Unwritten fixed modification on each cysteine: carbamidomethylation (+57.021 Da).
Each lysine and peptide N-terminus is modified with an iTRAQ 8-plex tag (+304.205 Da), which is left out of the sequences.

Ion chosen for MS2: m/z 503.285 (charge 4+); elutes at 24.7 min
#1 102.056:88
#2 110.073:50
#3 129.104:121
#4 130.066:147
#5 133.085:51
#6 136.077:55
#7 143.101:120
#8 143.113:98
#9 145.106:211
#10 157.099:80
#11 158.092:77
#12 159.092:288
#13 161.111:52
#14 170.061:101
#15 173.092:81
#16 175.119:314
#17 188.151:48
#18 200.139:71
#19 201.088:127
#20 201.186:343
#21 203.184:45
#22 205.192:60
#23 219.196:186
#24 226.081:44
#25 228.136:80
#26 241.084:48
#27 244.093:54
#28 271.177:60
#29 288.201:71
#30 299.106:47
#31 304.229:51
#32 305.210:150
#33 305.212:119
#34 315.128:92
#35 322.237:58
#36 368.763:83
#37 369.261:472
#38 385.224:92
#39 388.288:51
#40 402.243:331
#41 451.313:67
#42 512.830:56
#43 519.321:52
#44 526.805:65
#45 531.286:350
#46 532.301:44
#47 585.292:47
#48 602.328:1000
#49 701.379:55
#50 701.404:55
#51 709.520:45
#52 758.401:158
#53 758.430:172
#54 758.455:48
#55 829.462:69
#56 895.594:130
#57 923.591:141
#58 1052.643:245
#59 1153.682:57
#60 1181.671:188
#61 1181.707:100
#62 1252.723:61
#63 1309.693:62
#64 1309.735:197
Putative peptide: KWEEAGVAENLR, 0.99
Modified residues: only the fixed ones; Calculated mass: 2009.1155 Da; Backbone bonds with an ion: 11 of 11; Order not fixed by the main ion series: none
Labelled peaks:
175.119 y1
288.201 y2
402.243 y3
531.286 y4
602.328 y5
701.404 y6
758.430 y7
829.462 y8
369.261 b1^2
923.591 b2
1052.643 b3
1181.671 b4
1252.723 b5
1309.735 b6
158.092 y1-17
271.177 y2-17
385.224 y3-17
585.292 y5-17
709.520 a1
895.594 a2
1153.682 a4
129.104 internal GV-28
157.099 internal GV
173.092 internal EA-28
200.139 internal NL-28
201.088 internal EA
226.081 internal EN-18
228.136 internal NL
244.093 internal EN
315.128 internal AEN
102.056 immonium E
159.092 immonium W
305.212 tag ion

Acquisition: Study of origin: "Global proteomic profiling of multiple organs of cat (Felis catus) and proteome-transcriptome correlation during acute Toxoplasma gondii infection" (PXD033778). Derived from Felis catus. Proteolytic enzyme: trypsin. Analysis was carried out on TripleTOF 5600.